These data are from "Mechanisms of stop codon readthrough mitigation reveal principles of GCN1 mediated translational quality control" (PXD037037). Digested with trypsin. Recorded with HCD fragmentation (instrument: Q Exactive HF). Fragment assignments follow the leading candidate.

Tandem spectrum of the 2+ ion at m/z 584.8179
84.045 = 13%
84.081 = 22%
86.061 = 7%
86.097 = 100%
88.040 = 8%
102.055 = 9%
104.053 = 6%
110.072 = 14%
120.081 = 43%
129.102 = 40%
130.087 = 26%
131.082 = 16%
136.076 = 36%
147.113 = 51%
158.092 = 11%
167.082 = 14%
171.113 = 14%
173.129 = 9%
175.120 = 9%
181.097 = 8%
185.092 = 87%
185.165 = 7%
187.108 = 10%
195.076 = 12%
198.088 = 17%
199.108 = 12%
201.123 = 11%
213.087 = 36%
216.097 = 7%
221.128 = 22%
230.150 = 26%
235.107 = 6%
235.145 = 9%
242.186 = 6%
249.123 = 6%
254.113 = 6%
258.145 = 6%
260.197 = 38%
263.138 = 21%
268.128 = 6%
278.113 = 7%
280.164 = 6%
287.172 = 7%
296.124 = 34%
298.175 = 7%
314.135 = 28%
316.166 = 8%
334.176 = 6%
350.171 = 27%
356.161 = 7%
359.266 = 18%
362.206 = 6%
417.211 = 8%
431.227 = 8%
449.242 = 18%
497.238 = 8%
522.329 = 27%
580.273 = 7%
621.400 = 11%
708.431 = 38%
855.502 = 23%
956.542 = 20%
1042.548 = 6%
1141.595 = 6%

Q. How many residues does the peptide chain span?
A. It contains 10 residues.

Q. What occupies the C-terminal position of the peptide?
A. K, lysine.

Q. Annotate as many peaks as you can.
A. 147.113 = y1 +K, 260.197 = y2 +L, 359.266 = y3 +V, 522.329 = y4 +Y, 621.400 = y5 +V, 708.431 = y6 +S, 855.502 = y7 +F, 956.542 = y8 +T, 213.087 = b2 +DP, 314.135 = b3 +T, 129.102 = y1-H2O, 130.087 = y1-NH3, 242.186 = y2-H2O, 195.076 = b2-H2O, 296.124 = b3-H2O, 88.040 = a1, 185.092 = a2, 171.113 = int PT-CO, 181.097 = int PT-H2O, 187.108 = int SV, 199.108 = int PT, 221.128 = int TF-CO, 235.107 = int FS, 235.145 = int VY-CO, 249.123 = int TF, 263.138 = int VY, 316.166 = int FSV-H2O, 334.176 = int FSV, 350.171 = int SVY, 362.206 = int VYV, 449.242 = int SVYV, 497.238 = int FSVY, 84.081 = K-NH3 immonium, 86.097 = L/I immonium, 120.081 = F immonium, 136.076 = Y immonium

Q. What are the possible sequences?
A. DPTFSVYVLK
Confidence in the match: 99%

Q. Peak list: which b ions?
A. b2 and b3.

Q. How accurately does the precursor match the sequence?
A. From the calculated m/z, 584.8161, an error of +3.1 ppm follows.